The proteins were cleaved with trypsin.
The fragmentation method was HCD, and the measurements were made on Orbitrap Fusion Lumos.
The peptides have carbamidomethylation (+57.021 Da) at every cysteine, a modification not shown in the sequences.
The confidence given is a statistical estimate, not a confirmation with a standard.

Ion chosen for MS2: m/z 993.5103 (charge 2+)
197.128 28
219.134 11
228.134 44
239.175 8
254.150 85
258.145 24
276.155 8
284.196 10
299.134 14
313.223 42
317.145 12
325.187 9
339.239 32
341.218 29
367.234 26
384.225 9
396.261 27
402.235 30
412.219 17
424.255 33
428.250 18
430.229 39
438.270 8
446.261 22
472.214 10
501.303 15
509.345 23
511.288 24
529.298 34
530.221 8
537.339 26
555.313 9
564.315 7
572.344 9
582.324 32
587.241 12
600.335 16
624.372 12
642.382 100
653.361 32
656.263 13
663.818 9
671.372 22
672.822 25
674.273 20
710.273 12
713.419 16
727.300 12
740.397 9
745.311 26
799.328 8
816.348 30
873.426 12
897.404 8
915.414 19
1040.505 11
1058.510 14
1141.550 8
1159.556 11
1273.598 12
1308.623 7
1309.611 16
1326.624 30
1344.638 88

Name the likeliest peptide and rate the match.
TGTGIVAASDGQTNAPVGLGLS
Probability correct: 99%
Runners-up: none

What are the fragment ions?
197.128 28 int(PV)
219.134 11 y2
228.134 44 int(GLG)
239.175 8 ?
254.150 85 int(PVG)
258.145 24 y3-H2O
276.155 8 y3
284.196 10 int(IVA)
299.134 14 b4-H2O
313.223 42 ?
317.145 12 b4
325.187 9 int(APVG)
339.239 32 ?
341.218 29 int(GIVA)
367.234 26 int(PVGL)
384.225 9 ?
396.261 27 ?
402.235 30 a5
412.219 17 b5-H2O
424.255 33 int(PVGLG)
428.250 18 y5-H2O
430.229 39 b5
438.270 8 ?
446.261 22 y5
472.214 10 ?
501.303 15 a6
509.345 23 ?
511.288 24 b6-H2O
529.298 34 b6
530.221 8 ?
537.339 26 int(PVGLGL)
555.313 9 ?
564.315 7 ?
572.344 9 a7
582.324 32 b7-H2O
587.241 12 ?
600.335 16 b7
624.372 12 y7-H2O
642.382 100 y7
653.361 32 b8-H2O
656.263 13 ?
663.818 9 ?
671.372 22 b8
672.822 25 ?
674.273 20 ?
710.273 12 ?
713.419 16 y8
727.300 12 ?
740.397 9 b9-H2O
745.311 26 ?
799.328 8 ?
816.348 30 ?
873.426 12 b10
897.404 8 ?
915.414 19 ?
1040.505 11 b12-H2O
1058.510 14 b12
1141.550 8 b13-H2O
1159.556 11 b13
1273.598 12 b14
1308.623 7 ?
1309.611 16 ?
1326.624 30 b15-H2O
1344.638 88 b15